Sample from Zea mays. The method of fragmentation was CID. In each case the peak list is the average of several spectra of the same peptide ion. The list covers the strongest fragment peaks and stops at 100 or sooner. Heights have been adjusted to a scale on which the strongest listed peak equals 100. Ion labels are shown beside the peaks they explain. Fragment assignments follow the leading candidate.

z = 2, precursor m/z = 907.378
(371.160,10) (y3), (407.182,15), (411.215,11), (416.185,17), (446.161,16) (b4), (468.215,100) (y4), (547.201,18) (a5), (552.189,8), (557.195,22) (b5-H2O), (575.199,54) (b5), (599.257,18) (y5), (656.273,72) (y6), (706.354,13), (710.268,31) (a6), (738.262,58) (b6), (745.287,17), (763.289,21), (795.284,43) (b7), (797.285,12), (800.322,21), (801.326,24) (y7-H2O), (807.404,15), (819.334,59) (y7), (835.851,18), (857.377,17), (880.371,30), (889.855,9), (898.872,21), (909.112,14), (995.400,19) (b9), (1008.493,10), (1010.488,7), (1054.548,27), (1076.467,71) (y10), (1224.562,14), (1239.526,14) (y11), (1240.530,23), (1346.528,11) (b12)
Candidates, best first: {"SGWDEYGISYGMPSQH": "confident"}
Modifications: none | Molecular formula: C80H108N20O27S | Theoretical neutral mass: 1812.7413 Da | Cleavages seen: 9 of 15